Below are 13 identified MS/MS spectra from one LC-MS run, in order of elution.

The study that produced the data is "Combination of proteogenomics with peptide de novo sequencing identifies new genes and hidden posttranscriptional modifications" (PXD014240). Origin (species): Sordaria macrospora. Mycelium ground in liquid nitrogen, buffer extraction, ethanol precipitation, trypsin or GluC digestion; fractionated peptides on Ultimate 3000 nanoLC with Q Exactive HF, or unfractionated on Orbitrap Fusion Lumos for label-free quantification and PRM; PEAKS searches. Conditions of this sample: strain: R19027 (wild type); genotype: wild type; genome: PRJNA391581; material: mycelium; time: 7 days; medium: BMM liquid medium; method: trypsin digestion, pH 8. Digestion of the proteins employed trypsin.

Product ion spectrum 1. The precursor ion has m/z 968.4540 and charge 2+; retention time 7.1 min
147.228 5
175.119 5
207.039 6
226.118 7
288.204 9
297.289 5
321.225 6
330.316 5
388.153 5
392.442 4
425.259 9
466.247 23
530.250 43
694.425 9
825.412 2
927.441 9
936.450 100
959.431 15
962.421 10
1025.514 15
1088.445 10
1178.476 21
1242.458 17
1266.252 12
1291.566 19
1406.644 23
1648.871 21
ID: KPLNQLTDDEHDHM[Oxidation]AR [high]
Modifications: oxidation on M14
Calculated mass: 1934.8905 Da
Protein's organism: Sordaria macrospora
Observed mass: 1934.893 Da
Labelled peaks:
ion	m/z
y1	175.119
b3-H2O	321.225
y4-CH4SO	466.247
y4	530.250
b6	694.425
precursor-CH4SO++	936.450
precursor-H2O++	959.431
b9	1025.514
y10-CH4SO	1178.476
y10	1242.458
y11-CH4SO	1291.566
b12	1406.644

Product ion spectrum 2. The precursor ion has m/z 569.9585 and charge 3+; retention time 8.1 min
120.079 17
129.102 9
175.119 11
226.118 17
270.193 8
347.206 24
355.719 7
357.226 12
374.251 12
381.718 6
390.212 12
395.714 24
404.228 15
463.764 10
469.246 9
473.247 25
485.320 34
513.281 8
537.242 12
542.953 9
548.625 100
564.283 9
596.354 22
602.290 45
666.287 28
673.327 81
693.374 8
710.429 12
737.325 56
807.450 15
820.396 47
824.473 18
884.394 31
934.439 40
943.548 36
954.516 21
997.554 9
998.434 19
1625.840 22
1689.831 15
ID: RLSKPQNFAEM[Oxidation]QSR [very high]
Modifications: oxidation on M11
Calculated mass: 1706.8522 Da
Protein's organism: Sordaria macrospora
Observed mass: 1706.854 Da
Labelled peaks:
ion	m/z
imm(F)	120.079
y1	175.119
internal PQ	226.118
b2	270.193
b6-NH3++	347.206
b6++	355.719
b3	357.226
y3	390.212
b7-NH3++	404.228
y4-CH4SO	473.247
b4	485.320
b9-NH3++	513.281
y4	537.242
precursor-CH4SO+++	548.625
precursor-NH3+++	564.283
y5-CH4SO	602.290
y5	666.287
y6-CH4SO	673.327
b6	710.429
y6	737.325
b7-NH3	807.450
y7-CH4SO	820.396
b7	824.473
y7	884.394
y8-CH4SO	934.439
b8-NH3	954.516
y8	998.434

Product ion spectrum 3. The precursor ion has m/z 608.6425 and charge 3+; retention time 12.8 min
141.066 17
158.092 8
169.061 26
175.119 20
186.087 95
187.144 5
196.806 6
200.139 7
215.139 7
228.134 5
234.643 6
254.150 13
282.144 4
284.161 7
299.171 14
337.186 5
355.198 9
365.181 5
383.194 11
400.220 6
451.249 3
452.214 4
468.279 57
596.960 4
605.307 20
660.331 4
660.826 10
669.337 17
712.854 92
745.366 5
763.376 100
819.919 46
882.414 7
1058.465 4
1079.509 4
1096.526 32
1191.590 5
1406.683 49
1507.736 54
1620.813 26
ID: ANLTSQLGQEQADHRR [very high]
Modifications: none
Calculated mass: 1822.9034 Da
Protein's organism: Sordaria macrospora
Observed mass: 1822.906 Da
Labelled peaks:
ion	m/z
a2	158.092
b2-NH3	169.061
y1	175.119
b2	186.087
internal LT-CO	187.144
internal NL-CO	200.139
internal LT	215.139
internal NL	228.134
y3++	234.643
b3-NH3	282.144
b3	299.171
b4-NH3	383.194
b4	400.220
y3-NH3	451.249
y3	468.279
y10++	605.307
y11-H2O++	660.331
y11-NH3++	660.826
y11++	669.337
y12++	712.854
y13++	763.376
y14++	819.919
y9	1096.526
y10-H2O	1191.590
y12-H2O	1406.683
y13-H2O	1507.736
y14-H2O	1620.813

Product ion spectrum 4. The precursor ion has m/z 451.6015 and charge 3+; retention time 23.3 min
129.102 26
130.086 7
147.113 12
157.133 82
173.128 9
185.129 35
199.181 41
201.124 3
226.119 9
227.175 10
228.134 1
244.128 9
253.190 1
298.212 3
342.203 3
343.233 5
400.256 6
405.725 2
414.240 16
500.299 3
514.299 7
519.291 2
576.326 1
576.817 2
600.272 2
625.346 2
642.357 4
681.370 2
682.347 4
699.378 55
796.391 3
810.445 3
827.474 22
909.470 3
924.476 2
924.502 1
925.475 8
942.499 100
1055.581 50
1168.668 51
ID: ALLIDKGQNGPVK [very high]
Modifications: none
Calculated mass: 1351.7823 Da
Protein's organism: Sordaria macrospora
Observed mass: 1351.783 Da
Labelled peaks:
ion	m/z
y1-H2O	129.102
y1-NH3	130.086
y1	147.113
a2	157.133
b2	185.129
internal LL-CO	199.181
internal LL	227.175
internal DK	244.128
b3	298.212
internal LID	342.203
y3	343.233
y4	400.256
y8-NH3++	405.725
y8++	414.240
y5	514.299
y10-H2O++	519.291
y11-NH3++	576.326
y6	642.357
y7-NH3	682.347
y7	699.378
y8-NH3	810.445
y8	827.474
y9-NH3	925.475
y9	942.499
y10	1055.581
y11	1168.668

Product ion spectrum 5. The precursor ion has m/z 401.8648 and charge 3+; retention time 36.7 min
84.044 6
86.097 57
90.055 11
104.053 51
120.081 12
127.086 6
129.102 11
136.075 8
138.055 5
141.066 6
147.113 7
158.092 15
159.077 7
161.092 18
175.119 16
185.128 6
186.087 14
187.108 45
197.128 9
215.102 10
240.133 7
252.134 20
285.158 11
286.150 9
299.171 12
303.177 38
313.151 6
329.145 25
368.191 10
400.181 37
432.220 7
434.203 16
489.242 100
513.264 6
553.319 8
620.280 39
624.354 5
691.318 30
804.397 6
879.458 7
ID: DVNALAMGEQR [very high]
Modifications: none
Calculated mass: 1202.5714 Da
Protein's organism: Sordaria macrospora
Observed mass: 1202.573 Da
Labelled peaks:
ion	m/z
imm(E-H2O)	84.044
imm(L/I)	86.097
imm(M)	104.053
y1-NH3	158.092
y1	175.119
internal AL	185.128
internal NA	186.087
a2	187.108
b2	215.102
internal VNA	285.158
y2-NH3	286.150
internal NAL	299.171
y2	303.177
b3	329.145
b4	400.181
y3	432.220
y4	489.242
b5	513.264
y5	620.280
y6	691.318
y7	804.397

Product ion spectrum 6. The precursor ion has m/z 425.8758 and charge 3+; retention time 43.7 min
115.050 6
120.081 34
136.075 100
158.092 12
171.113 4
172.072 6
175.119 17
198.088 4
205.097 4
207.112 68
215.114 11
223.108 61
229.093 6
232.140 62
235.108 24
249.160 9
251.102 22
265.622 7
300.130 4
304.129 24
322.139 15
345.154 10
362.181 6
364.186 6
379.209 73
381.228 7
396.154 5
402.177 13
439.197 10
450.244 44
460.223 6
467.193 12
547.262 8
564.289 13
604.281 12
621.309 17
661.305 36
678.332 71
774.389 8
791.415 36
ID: AYSYLGGNAFGR [very high]
Modifications: none
Calculated mass: 1274.6044 Da
Protein's organism: Sordaria macrospora
Observed mass: 1274.606 Da
Labelled peaks:
ion	m/z
internal GG	115.050
imm(F)	120.081
imm(Y)	136.075
y1-NH3	158.092
internal LG	171.113
internal GN	172.072
y1	175.119
internal FG	205.097
a2	207.112
y2-NH3	215.114
internal YS-CO	223.108
internal GGN	229.093
y2	232.140
b2	235.108
internal YS	251.102
internal GGNA	300.130
b3-H2O	304.129
b3	322.139
y3-NH3	362.181
internal SYL	364.186
y3	379.209
y4	450.244
b4-H2O	467.193
y5-NH3	547.262
y5	564.289
y6-NH3	604.281
y6	621.309
y7-NH3	661.305
y7	678.332
y8-NH3	774.389
y8	791.415

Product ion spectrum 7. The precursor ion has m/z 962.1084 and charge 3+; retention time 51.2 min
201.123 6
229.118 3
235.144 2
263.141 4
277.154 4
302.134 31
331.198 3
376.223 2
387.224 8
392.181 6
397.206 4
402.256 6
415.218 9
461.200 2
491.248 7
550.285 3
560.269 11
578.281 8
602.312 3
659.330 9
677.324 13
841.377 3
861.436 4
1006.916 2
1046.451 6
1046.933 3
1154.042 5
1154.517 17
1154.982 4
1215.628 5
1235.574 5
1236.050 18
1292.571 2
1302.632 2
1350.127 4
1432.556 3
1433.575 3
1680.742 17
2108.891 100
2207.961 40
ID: SVDIYVVPSEDSHASEYITDC[Carbamidomethyl]DARR [high]
Modifications: carbamidomethylation on C21
Calculated mass: 2883.2981 Da
Protein's organism: Sordaria macrospora
Observed mass: 2883.303 Da
Labelled peaks:
ion	m/z
internal DI-CO	201.123
internal DI	229.118
internal YV-CO	235.144
internal YV	263.141
internal IY	277.154
b3	302.134
internal IYV	376.223
a4	387.224
internal DIY	392.181
b4-H2O	397.206
y3	402.256
b4	415.218
internal VDIY	491.248
a5	550.285
b5-H2O	560.269
b5	578.281
b6-H2O	659.330
y5	677.324
y18-NH3++	1046.451
y14	1680.742
y18	2108.891

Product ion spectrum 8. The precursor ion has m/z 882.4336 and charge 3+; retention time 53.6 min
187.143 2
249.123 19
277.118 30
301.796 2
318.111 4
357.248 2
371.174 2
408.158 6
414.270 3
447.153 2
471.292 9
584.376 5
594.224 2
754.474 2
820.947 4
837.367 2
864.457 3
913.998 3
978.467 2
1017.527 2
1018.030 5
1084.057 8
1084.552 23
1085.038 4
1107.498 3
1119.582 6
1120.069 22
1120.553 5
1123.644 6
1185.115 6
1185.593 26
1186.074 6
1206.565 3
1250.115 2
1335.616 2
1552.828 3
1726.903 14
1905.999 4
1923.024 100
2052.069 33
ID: FEMADEPVSSGSREPGSQGIIGGPLK [very high]
Modifications: none
Calculated mass: 2644.2803 Da
Protein's organism: Sordaria macrospora
Observed mass: 2644.279 Da
Labelled peaks:
ion	m/z
a2	249.123
b2	277.118
internal MAD	318.111
y3	357.248
b3	408.158
y4	414.270
internal EMAD	447.153
y5	471.292
y6	584.376
b5	594.224
y8	754.474
y21-H2O++	1017.527
y21-NH3++	1018.030
y22++	1084.057
b22-H2O++	1107.498
y23++	1119.582
y12	1123.644
y16	1552.828
y18	1726.903
y20-NH3	1905.999
y20	1923.024
y21	2052.069

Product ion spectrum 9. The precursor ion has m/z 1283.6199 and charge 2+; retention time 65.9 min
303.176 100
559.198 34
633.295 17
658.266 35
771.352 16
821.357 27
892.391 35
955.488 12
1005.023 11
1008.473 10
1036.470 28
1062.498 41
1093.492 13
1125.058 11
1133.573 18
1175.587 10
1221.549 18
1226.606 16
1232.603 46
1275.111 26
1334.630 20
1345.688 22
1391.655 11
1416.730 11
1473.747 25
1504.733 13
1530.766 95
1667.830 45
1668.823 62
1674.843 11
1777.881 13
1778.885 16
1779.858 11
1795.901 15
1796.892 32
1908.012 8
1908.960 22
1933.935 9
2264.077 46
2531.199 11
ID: DADQEVIQHGGALGLGIAGMGTGDQR [very high]
Modifications: none
Calculated mass: 2565.2242 Da
Protein's organism: Sordaria macrospora
Observed mass: 2565.225 Da
Labelled peaks:
ion	m/z
y2	303.176
b5	559.198
y6	633.295
b6	658.266
b7	771.352
y8	821.357
y9	892.391
a9	1008.473
b9	1036.470
y11	1062.498
b10	1093.492
y12	1175.587
b12	1221.549
y13	1232.603
precursor-NH3++	1275.111
b13	1334.630
y14	1345.688
b14	1391.655
y15	1416.730
y16	1473.747
b15	1504.733
y17	1530.766
y18	1667.830
y18 13C	1668.823
b17	1674.843
y19-H2O	1777.881
y19-H2O 13C	1778.885
y19	1795.901
y19 13C	1796.892
y20	1908.960
b20	1933.935
b24	2264.077

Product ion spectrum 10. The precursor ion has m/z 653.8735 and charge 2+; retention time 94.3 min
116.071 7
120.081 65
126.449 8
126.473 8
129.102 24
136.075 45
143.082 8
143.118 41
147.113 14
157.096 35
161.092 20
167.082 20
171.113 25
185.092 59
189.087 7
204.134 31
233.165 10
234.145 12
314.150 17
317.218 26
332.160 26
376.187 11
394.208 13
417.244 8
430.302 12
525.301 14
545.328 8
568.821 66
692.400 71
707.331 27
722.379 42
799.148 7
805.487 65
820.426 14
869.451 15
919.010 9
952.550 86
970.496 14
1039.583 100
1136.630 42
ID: VAPSFLFDILGK [very high]
Modifications: none
Calculated mass: 1305.7333 Da
Protein's organism: Sordaria macrospora
Observed mass: 1305.732 Da
Labelled peaks:
ion	m/z
imm(F)	120.081
y1-H2O	129.102
a2	143.118
y1	147.113
internal PS-CO	157.096
internal PS-H2O	167.082
b2	171.113
internal PS	185.092
y2	204.134
internal PSF-H2O	314.150
y3	317.218
internal PSF	332.160
internal LFD	376.187
y4	430.302
y5	545.328
y10++	568.821
y6	692.400
y7	805.487
y8	952.550
y9	1039.583
y10	1136.630

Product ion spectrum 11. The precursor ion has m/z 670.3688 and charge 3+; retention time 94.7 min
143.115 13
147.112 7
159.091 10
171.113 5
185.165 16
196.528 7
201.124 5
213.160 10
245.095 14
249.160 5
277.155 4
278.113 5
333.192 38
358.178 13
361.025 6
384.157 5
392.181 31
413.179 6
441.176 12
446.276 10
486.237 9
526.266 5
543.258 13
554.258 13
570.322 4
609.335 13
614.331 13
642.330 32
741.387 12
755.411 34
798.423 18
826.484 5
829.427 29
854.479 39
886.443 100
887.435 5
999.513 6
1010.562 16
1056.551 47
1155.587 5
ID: VLPM[Oxidation]LGAGVVGLGGYYIWK [very high]
Modifications: oxidation on M4
Calculated mass: 2008.0856 Da
Protein's organism: Sordaria macrospora
Observed mass: 2008.085 Da
Labelled peaks:
ion	m/z
y1	147.112
imm(W)	159.091
internal LG	171.113
a2	185.165
b2	213.160
internal PM[Oxidation]	245.095
internal YI-CO	249.160
internal YI	277.155
internal GGY	278.113
y2	333.192
internal LPM[Oxidation]	358.178
internal GYY	384.157
internal GGYY	441.176
y3	446.276
internal PM[Oxidation]LGA	486.237
internal PM[Oxidation]LGAG	543.258
y4	609.335
b8	755.411
a9	826.484
y6	829.427
b9	854.479
y7	886.443
b11	1010.562
y9	1056.551

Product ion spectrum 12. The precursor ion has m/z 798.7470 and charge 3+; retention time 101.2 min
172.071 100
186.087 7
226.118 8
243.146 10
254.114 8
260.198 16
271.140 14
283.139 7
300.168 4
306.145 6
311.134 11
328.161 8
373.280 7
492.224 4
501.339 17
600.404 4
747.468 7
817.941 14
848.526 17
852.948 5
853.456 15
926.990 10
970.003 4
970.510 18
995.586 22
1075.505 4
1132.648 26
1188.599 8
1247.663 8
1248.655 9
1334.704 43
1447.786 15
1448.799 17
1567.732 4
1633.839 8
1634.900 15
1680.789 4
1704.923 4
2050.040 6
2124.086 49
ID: GNVGQSFAWLSDHFTFVGALLK [very high]
Modifications: none
Calculated mass: 2393.2168 Da
Protein's organism: Sordaria macrospora
Observed mass: 2393.219 Da
Labelled peaks:
ion	m/z
b2	172.071
internal GQ	186.087
a3	243.146
b3-NH3	254.114
y2	260.198
b3	271.140
a4	300.168
internal SFA	306.145
b4-NH3	311.134
b4	328.161
y3	373.280
internal SFAW	492.224
y5	501.339
y6	600.404
y7	747.468
y8	848.526
y15++	852.948
y17++	970.003
y9	995.586
y10	1132.648
y11	1247.663
y12	1334.704
y13	1447.786
y13 13C	1448.799
y15	1704.923
y18-NH3	2050.040
y19	2124.086

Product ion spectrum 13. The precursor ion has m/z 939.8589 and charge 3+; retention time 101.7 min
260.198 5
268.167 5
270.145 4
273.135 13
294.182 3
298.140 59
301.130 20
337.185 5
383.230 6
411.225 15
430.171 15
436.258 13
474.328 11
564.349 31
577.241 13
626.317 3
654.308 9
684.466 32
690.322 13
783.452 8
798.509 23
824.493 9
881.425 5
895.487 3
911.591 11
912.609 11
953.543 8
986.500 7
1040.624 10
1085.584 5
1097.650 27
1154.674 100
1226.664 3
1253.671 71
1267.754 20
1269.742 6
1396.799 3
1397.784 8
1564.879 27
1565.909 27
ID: NWEFLKPAPAVPAELGGEINPLTLLK [very high]
Modifications: none
Calculated mass: 2816.5477 Da
Protein's organism: Sordaria macrospora
Observed mass: 2816.555 Da
Labelled peaks:
ion	m/z
y2	260.198
internal PAV	268.167
a2	273.135
internal PAE	298.140
b2	301.130
internal PAPA	337.185
internal PAEL	411.225
b3	430.171
internal PAPAV	436.258
y4	474.328
b4	577.241
y6	684.466
b5	690.322
y7	798.509
y8	911.591
b8	986.500
y9	1040.624
y10	1097.650
y11	1154.674
b11	1253.671
y12	1267.754
y13	1396.799
y15	1564.879